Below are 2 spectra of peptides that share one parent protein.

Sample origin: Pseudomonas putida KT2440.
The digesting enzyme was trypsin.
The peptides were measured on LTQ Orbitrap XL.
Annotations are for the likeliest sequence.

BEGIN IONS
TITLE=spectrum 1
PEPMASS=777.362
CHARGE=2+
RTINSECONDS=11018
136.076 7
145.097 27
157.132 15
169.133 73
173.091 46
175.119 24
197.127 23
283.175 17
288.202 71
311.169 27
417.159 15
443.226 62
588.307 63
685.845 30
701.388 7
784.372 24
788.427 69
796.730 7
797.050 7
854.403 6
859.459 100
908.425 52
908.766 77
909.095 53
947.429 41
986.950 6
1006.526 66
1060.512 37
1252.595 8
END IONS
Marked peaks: 175.119 -> y1, 288.202 -> y2, 588.307 -> y6, 701.388 -> y7, 788.427 -> y8, 859.459 -> y9, 1006.526 -> y10, 1252.595 -> y12, 173.091 -> b2, 417.159 -> b4, 443.226 -> y4-NH3, 145.097 -> a2
Interpretation: TAEDMFASLGAGDLR, probability 99%

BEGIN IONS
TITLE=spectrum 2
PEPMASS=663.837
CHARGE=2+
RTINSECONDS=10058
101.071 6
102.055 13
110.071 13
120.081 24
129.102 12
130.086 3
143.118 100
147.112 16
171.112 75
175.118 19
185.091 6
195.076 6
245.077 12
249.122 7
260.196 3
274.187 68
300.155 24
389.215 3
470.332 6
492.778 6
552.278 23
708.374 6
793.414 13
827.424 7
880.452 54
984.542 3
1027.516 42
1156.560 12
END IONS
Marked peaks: 175.118 -> y1, 274.187 -> y2, 389.215 -> y3, 552.278 -> y4, 793.414 -> y6, 880.452 -> y7, 1027.516 -> y8, 1156.560 -> y9, 171.112 -> b2, 300.155 -> b3, 143.118 -> a2, 101.071 -> immonium Q, 102.055 -> immonium E, 120.081 -> immonium F
Interpretation: GLEFSQIYDVR, probability 99%

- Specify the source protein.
  GTP pyrophosphokinase (relA, Q88MB8).

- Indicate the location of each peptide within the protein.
  GLEFSQIYDVR (278-288), TAEDMFASLGAGDLR (547-561).

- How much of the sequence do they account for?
  26 of its 746 residues (3%).